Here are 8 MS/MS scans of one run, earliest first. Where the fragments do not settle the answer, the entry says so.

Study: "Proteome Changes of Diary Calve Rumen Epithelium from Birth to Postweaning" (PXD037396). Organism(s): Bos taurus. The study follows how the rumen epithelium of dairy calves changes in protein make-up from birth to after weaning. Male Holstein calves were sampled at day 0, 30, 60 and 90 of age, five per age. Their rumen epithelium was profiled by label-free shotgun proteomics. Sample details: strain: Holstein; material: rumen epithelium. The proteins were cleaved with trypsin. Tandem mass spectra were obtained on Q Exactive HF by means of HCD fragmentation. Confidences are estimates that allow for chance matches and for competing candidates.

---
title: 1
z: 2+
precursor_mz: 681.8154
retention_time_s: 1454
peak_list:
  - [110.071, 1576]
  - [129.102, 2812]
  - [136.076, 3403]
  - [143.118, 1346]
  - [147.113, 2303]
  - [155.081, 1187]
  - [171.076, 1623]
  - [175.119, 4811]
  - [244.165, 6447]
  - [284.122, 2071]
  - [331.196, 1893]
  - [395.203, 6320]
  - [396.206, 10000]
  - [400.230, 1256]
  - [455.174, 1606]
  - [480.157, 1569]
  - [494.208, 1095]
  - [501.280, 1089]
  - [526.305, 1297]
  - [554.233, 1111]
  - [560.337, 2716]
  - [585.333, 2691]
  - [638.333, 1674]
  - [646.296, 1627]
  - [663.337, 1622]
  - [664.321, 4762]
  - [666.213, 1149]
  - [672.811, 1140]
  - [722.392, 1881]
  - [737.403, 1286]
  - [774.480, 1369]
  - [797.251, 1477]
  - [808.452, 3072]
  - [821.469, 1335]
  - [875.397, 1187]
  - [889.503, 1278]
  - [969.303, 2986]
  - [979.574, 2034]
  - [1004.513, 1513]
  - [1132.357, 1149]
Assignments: y1-H2O 129.102; y1 147.113; y5 560.337; p-H2O^2 672.811; y7 774.480; y8 889.503; y9 1004.513
Sequences that fit:
* C[Carbamidomethyl]N[Ammonia-loss]TDDTIGDLKK, 40%
Precursor neutral mass: 1361.616 Da

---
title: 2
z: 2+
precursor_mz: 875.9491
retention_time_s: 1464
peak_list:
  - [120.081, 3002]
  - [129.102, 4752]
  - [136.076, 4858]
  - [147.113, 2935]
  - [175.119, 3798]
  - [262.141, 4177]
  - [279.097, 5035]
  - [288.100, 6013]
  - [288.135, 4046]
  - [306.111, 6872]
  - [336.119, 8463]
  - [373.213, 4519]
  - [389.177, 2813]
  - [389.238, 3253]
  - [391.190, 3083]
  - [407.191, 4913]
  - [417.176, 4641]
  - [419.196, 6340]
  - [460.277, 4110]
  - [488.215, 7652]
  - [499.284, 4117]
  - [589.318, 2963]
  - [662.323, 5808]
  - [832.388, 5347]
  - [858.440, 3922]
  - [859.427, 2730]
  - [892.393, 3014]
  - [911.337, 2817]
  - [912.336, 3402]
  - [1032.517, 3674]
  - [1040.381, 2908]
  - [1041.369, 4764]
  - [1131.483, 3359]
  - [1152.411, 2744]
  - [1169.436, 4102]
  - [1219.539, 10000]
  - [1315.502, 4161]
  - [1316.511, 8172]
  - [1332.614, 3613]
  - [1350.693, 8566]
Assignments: y1-H2O 129.102; y1 147.113; b2 288.135; a3 389.177; b3 417.176; b4 488.215; b7 858.440; b11 1332.614
Sequences that fit:
* TWEALEKC[Carbamidomethyl]KDAGLTK with an M+1 precursor, 70%
Precursor neutral mass: 1749.884 Da (M+1 peak)

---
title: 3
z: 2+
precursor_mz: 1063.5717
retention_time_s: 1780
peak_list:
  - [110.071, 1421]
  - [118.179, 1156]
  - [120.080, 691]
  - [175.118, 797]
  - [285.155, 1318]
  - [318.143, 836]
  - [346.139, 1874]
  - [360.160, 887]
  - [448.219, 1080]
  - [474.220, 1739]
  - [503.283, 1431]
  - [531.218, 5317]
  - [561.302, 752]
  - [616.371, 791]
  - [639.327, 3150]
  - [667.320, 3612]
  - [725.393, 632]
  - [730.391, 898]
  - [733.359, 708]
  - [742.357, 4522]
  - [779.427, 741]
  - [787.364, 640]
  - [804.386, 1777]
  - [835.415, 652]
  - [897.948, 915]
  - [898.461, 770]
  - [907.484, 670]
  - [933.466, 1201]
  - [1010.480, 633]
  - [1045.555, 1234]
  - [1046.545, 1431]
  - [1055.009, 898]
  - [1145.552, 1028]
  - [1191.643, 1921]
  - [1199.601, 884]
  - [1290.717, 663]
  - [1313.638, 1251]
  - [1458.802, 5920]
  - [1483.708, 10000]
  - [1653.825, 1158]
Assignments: imm(H) 110.071; b3 360.160; a6 639.327; b6 667.320; y6 725.393; b8 835.415; b17^2 897.948; b18^2 933.466; y11 1191.643; y12 1290.717; y14 1458.802
Sequences that fit:
* MVELGHPAVGPIQAHQEALK with an M+1 precursor, 90%
Molecular formula: C94H153N27O27S
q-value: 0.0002
Precursor neutral mass: 2125.129 Da (M+1 peak)

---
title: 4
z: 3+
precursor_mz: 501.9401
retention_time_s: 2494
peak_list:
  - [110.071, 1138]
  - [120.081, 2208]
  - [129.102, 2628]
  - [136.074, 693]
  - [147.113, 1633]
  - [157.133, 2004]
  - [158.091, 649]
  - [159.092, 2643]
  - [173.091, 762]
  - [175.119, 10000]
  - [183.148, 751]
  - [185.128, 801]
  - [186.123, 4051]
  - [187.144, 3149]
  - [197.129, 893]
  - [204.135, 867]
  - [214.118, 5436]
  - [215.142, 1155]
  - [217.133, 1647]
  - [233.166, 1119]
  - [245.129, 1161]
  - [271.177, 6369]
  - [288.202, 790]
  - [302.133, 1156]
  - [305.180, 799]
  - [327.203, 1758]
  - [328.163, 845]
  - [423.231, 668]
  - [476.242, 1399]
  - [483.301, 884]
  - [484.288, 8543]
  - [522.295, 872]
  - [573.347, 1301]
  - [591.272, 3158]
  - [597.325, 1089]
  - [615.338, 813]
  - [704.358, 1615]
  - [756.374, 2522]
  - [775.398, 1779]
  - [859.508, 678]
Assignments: y1-H2O 129.102; y1 147.113; y2-H2O 186.123; a2 187.144; b2-H2O 197.129; y2 204.135; b2 215.142; int(TAE) 302.133; y3 305.180; y5 476.242; y6 591.272; b6-H2O 597.325; b6 615.338; y7 704.358; y8 775.398
Sequences that fit:
* TITAEVLAIDGNTGK with an M+1 precursor, 99%
Molecular formula: C64H111N17O24
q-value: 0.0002
Precursor neutral mass: 1502.798 Da (M+1 peak)

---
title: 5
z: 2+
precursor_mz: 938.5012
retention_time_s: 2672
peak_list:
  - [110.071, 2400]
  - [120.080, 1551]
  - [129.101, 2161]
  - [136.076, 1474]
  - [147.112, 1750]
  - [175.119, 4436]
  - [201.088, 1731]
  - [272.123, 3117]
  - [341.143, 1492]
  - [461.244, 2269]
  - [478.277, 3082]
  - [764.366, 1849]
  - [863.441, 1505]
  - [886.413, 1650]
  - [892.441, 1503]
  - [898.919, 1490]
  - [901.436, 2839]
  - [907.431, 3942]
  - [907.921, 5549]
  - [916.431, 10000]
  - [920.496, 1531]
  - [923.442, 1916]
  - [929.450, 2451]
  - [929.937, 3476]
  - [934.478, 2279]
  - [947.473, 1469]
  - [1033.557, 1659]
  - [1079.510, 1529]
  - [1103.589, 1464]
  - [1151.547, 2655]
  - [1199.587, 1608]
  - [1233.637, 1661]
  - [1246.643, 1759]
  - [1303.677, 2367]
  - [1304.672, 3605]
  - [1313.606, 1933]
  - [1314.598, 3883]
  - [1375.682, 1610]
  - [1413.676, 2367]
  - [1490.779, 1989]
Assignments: y1-H2O 129.101; y1 147.112; b2 201.088; b3 272.123; y10 1103.589; y12 1303.677; y12 iso1 1304.672
Sequences that fit:
* EAALSVAEAVADKTELEK with an M+2 precursor, 50%
Precursor neutral mass: 1874.988 Da (M+2 peak)

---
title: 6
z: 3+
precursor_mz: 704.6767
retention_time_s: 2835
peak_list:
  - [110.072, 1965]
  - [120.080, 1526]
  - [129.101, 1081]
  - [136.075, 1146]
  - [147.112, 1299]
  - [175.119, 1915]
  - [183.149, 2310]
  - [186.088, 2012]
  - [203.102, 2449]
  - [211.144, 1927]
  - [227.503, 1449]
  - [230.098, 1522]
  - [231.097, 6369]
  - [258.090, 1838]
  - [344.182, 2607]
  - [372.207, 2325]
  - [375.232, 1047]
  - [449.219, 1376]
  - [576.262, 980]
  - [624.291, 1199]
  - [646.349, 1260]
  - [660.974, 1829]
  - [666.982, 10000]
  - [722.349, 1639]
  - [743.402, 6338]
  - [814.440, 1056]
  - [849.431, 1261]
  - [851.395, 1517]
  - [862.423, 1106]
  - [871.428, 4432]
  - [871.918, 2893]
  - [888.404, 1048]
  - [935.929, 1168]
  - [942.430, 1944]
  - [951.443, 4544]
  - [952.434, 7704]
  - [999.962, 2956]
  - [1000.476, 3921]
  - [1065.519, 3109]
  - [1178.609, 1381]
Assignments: y1-H2O 129.101; y1 147.112; a2 183.149; b2 211.144; y4 449.219; b10^2 576.262; b11-NH3^2 624.291; y18^3 666.982; y16-H2O^2 862.423; y16^2 871.428; y17-H2O^2 942.430; y17^2 951.443; y18^2 999.962
Sequences that fit:
* IPC[Carbamidomethyl]SALLKDDITQAVAC[Carbamidomethyl]AK, carrying a calcium ion in place of two protons (+37.947 Da) at an undetermined site, 40%
Precursor neutral mass: 2111.008 Da

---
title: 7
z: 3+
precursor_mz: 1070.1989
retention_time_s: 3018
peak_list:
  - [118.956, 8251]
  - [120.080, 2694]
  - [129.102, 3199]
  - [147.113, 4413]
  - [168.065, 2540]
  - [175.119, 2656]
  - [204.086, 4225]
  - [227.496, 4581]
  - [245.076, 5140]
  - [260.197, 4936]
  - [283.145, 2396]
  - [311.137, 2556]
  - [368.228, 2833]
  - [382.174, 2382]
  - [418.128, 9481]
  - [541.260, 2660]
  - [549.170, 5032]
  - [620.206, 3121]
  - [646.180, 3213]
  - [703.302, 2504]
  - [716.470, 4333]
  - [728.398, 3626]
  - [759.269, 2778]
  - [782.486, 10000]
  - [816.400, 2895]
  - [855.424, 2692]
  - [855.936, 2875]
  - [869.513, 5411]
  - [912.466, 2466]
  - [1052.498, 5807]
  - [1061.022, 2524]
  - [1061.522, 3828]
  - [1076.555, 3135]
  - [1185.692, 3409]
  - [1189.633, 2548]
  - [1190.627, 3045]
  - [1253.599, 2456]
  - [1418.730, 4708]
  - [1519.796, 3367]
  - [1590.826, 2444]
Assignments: imm(F) 120.080; y1-H2O 129.102; y1 147.113; y2 260.197; b3-H2O 283.145; b7 703.302; y6 716.470; b8 816.400; y10 1185.692
Sequences that fit:
* GKDEAMAIGGHWSPSLDGPDPEKDPFVLIK with an M+2 precursor, 60%
Precursor neutral mass: 3207.575 Da (M+2 peak)

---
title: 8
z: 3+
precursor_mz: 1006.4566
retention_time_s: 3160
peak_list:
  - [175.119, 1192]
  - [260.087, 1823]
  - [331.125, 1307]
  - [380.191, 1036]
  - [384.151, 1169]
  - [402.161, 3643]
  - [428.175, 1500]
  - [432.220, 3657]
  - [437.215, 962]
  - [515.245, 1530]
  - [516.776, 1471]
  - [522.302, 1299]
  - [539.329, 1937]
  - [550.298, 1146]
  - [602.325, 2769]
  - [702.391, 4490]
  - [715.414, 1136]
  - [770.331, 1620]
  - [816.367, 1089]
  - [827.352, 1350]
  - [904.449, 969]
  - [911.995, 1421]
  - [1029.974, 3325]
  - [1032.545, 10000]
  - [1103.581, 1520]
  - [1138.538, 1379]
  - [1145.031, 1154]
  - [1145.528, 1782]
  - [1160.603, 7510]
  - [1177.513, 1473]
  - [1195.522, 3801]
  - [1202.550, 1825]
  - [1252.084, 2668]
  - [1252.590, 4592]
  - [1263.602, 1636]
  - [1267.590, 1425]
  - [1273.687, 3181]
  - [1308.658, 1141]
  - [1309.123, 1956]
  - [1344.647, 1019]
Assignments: nothing assigned
Sequences that fit: none found
Precursor neutral mass: 3016.348 Da